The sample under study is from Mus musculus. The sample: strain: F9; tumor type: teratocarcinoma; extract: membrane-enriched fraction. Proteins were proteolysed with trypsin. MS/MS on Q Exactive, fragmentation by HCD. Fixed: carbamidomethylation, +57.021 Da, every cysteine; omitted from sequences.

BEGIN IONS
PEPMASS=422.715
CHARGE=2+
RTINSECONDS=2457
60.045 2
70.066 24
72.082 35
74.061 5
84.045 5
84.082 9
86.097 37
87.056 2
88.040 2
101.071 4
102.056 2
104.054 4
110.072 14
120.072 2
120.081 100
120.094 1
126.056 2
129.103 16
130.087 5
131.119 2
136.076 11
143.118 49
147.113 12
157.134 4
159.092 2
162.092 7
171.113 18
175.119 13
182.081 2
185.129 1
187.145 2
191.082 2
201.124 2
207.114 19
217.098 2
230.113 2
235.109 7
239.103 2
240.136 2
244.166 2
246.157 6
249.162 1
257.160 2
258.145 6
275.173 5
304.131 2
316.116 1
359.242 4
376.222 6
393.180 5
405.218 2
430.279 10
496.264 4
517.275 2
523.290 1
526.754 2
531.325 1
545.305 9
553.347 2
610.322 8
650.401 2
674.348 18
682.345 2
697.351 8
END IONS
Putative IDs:
  FSSFTQK (confidence 99%)
PTMs: none | Calculated mass: 843.4127 Da | Matched intensity: 41% | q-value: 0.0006 | Protein: Cytochrome c oxidase subunit 7A2-like, mitochondrial (Cox7a2l, Q61387) | Protein positions: 5-11 | Species: Mus musculus | Stretches of unproven order: none
What each peak is:
147.113	y1 +K
275.173	y2 +Q
376.222	y3 +T
523.290	y4 +F
610.322	y5 +S
697.351	y6 +S
235.109	b2 +FS
129.103	y1-H2O
130.087	y1-NH3
257.160	y2-H2O
258.145	y2-NH3
217.098	b2-H2O
304.131	b3-H2O
207.114	a2
60.045	immonium S
74.061	immonium T
84.045	immonium Q-NH3
84.082	immonium K-NH3
101.071	immonium Q
120.081	immonium F